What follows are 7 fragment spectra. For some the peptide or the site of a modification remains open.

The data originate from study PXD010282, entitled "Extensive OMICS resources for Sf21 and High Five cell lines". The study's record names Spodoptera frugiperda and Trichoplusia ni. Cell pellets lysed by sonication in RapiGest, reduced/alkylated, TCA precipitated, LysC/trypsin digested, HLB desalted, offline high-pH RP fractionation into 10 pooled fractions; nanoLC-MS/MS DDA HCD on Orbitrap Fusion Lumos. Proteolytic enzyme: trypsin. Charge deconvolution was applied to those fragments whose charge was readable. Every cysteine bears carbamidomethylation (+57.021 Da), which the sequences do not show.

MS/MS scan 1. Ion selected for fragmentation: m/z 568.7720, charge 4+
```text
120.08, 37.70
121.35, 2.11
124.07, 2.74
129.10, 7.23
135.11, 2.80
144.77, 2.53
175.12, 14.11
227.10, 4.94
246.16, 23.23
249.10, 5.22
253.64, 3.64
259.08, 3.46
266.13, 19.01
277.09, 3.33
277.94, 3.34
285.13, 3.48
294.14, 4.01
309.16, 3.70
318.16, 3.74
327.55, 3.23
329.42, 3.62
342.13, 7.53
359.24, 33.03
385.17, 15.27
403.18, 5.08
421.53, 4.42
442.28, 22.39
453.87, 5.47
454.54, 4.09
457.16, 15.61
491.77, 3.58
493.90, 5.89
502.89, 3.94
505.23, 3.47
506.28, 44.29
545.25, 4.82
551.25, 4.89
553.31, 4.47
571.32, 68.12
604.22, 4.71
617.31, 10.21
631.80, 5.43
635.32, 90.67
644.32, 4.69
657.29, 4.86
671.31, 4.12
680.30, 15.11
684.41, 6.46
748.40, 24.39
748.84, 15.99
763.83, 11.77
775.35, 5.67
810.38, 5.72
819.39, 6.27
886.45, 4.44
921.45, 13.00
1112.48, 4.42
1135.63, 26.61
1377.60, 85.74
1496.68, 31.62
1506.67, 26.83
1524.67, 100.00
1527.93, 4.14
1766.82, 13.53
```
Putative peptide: HQHTTSTKPEDDFLEM(+15.99)IAR
Confidence: high, 99%
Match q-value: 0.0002
Identified fragments:
* 120.08 = imm. F
* 175.12 = y(1)
* 227.10 = internal PE
* 246.16 = y(2)
* 249.10 = b(2)-17
* 253.64 = y(4)^2
* 259.08 = internal EM(+15.99)-18
* 266.13 = b(2)
* 277.09 = internal EM(+15.99)
* 294.14 = b(5)-18^2
* 309.16 = y(5)-18^2
* 318.16 = y(5)^2
* 342.13 = internal PED
* 359.24 = y(3)
* 385.17 = b(3)-18
* 403.18 = b(3)
* 421.53 = b(11)^3
* 442.28 = y(4)-64
* 457.16 = internal PEDD
* 505.23 = internal DFLE
* 506.28 = y(4)
* 571.32 = y(5)-64
* 604.22 = internal PEDDF
* 617.31 = y(5)-18
* 631.80 = b(11)^2
* 635.32 = y(5)
* 680.30 = b(12)-18^2
* 684.41 = y(6)-64
* 748.40 = y(6)
* 775.35 = b(7)-18
* 810.38 = b(14)-18^2
* 819.39 = b(14)^2
* 921.45 = b(8)
* 1377.60 = b(12)
* 1496.68 = a(13)
* 1506.67 = b(13)-18
* 1524.67 = b(13)

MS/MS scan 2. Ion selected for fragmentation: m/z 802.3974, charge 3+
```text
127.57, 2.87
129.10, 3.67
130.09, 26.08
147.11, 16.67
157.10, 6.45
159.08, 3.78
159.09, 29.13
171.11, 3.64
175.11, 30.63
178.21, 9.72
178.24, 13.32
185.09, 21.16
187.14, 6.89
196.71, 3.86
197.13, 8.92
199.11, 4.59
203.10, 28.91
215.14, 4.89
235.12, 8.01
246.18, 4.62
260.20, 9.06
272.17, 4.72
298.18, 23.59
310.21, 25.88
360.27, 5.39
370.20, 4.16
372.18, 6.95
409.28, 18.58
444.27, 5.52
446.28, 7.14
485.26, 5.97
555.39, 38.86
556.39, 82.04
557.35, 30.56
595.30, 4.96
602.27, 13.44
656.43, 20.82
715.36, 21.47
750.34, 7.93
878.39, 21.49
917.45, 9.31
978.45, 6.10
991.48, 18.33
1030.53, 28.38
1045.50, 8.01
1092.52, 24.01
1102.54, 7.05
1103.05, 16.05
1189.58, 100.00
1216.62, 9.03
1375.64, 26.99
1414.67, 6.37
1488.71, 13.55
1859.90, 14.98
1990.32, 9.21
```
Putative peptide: TTLTEPHHIWPTLSDDDWIK
Confidence: high, 99%
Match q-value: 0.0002
Identified fragments:
* 129.10 = y(1)-18
* 130.09 = y(1)-17
* 147.11 = y(1)
* 159.09 = imm. W
* 171.11 = internal PT-28
* 175.11 = a(2)
* 185.09 = b(2)-18
* 187.14 = internal TL-28
* 197.13 = internal TL-18
* 199.11 = internal PT
* 203.10 = b(2)
* 215.14 = internal TL
* 235.12 = internal PH
* 260.20 = y(2)
* 298.18 = b(3)-18
* 372.18 = internal PHH
* 446.28 = y(3)
* 485.26 = internal PHHI
* 595.30 = y(10)^2
* 878.39 = y(7)
* 917.45 = b(8)
* 991.48 = y(8)
* 1030.53 = b(9)
* 1045.50 = y(17)^2
* 1092.52 = y(9)
* 1189.58 = y(10)
* 1216.62 = b(10)
* 1375.64 = y(11)
* 1488.71 = y(12)
* 1859.90 = y(15)

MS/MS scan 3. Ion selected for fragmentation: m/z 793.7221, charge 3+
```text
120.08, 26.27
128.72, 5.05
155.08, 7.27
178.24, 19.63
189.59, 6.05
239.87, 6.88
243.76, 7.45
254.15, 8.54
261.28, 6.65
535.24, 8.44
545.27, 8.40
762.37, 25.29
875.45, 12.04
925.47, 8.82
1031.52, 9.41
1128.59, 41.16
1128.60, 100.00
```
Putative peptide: GSEASLLQSCFAPGVINIDSEGK
Confidence: low, 60%
Identified fragments:
* 120.08 = imm. F
* 254.15 = internal PGV
* 535.24 = y(5)
* 762.37 = y(7)
* 875.45 = y(8)
* 1128.59 = y(11)

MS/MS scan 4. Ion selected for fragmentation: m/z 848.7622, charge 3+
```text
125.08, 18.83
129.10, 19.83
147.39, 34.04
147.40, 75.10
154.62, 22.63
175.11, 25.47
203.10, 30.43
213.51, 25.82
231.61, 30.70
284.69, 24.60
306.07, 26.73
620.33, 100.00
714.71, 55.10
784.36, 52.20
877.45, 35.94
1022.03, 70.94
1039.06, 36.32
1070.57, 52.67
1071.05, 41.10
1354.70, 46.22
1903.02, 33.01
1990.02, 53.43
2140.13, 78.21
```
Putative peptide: TTSDPPTANIKPM(+15.99)AGVAQQSVTASR
Confidence: low, 60%
Identified fragments:
* 175.11 = a(2)
* 203.10 = b(2)
* 620.33 = y(6)
* 1022.03 = y(20)^2
* 1070.57 = y(21)^2
* 1354.70 = y(14)-64
* 2140.13 = y(21)

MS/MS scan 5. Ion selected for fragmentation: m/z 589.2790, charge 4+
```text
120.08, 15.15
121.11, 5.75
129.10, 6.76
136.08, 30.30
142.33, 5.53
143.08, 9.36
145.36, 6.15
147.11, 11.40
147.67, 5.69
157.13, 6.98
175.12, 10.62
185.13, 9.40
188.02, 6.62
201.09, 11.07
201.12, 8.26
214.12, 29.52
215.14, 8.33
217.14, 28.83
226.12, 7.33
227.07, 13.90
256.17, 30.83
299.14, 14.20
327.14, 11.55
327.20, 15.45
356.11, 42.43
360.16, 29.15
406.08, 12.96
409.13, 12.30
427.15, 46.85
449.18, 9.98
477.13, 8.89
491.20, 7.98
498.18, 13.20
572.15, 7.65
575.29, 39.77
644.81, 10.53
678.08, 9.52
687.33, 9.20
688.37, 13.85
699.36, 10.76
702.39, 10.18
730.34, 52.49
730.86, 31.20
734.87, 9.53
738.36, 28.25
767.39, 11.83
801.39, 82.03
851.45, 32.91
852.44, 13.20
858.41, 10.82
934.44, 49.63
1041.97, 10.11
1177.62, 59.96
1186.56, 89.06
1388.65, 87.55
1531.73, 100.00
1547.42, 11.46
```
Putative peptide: (-17.03)-QDEAAAALAAATTPQHHHVM(+15.99)ER
Confidence: fairly high, 90%
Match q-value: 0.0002
Identified fragments:
* 175.12 = y(1)
* 214.12 = internal AAA
* 227.07 = b(2)
* 256.17 = internal AAL
* 327.20 = internal AAAL
* 356.11 = b(3)
* 409.13 = b(4)-18
* 427.15 = b(4)
* 498.18 = b(5)
* 687.33 = y(5)
* 730.34 = y(12)^2
* 801.39 = y(14)^2
* 1186.56 = y(9)
* 1388.65 = y(11)

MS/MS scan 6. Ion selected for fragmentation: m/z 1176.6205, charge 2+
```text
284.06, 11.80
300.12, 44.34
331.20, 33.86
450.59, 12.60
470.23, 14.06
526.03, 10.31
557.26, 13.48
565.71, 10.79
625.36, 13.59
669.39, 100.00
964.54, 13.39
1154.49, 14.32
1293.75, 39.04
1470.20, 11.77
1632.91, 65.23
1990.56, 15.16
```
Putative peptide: YSPSDVAPLEPVSVEIPIQPSK
Confidence: low, 60%
Identified fragments:
* 300.12 = internal PSD
* 331.20 = y(3)
* 470.23 = internal PSDVA
* 669.39 = y(6)
* 1293.75 = y(12)
* 1632.91 = y(15)

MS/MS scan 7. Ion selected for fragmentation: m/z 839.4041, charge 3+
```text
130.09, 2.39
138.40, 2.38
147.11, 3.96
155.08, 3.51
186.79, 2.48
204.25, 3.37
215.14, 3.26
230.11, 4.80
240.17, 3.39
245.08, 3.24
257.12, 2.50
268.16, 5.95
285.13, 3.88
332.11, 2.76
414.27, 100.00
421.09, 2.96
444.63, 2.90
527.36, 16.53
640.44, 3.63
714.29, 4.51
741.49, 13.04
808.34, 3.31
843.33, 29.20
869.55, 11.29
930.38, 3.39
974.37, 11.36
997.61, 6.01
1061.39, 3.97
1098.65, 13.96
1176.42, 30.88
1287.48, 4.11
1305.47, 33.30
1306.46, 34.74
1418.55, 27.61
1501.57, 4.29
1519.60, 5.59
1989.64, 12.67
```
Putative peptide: HFGEGGEEMSDEITQQTLLPGIK
Confidence: high, 99%
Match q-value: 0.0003
Identified fragments:
* 130.09 = y(1)-17
* 147.11 = y(1)
* 155.08 = internal PG
* 215.14 = internal IT
* 230.11 = internal TQ
* 245.08 = internal DE
* 257.12 = internal QQ
* 268.16 = internal LPG
* 285.13 = b(2)
* 332.11 = internal SDE
* 414.27 = y(4)
* 527.36 = y(5)
* 640.44 = y(6)
* 714.29 = b(7)
* 741.49 = y(7)
* 843.33 = b(8)
* 869.55 = y(8)
* 930.38 = b(17)-17^2
* 974.37 = b(9)
* 997.61 = y(9)
* 1061.39 = b(10)
* 1098.65 = y(10)
* 1176.42 = b(11)
* 1305.47 = b(12)
* 1306.46 = b(12) M+1
* 1418.55 = b(13)
* 1519.60 = b(14)